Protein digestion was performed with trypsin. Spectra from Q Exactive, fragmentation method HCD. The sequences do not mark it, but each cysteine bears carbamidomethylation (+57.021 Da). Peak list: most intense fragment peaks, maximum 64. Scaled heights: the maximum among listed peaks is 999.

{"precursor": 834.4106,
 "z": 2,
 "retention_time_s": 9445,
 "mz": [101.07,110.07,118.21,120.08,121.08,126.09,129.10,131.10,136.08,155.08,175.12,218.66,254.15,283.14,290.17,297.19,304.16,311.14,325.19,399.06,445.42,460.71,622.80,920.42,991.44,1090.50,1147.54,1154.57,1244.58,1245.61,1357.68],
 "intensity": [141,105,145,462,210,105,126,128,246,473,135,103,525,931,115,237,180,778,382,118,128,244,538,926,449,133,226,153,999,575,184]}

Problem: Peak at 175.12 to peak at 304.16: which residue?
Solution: The observed gap, 129.04, agrees with the residue mass of glutamate (E), 129.04.

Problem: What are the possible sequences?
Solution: FYLPGVAPQDFEER (99%)

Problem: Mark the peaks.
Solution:
1244.58: y11
283.14: a2
920.42: y7
311.14: b2
622.80: y11++
254.15: int(PGV)
155.08: int(PG)
120.08: imm F
991.44: y8
325.19: int(PGVA)
136.08: imm Y
460.71: y7++
1147.54: y10
1357.68: y12
304.16: y2
101.07: imm Q
175.12: y1
1090.50: y9

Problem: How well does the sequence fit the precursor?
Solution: A theoretical m/z of 834.4068 puts the error at +4.5 ppm.

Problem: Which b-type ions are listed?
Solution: b2.

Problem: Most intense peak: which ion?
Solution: The signal at m/z 1244.58 is annotated y11: the last 11 residues (PGVAPQDFEER), charge 1+.

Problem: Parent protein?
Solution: Transmembrane 9 superfamily member (LOC112276648, A0A2K1IFX9), residues 26 to 39.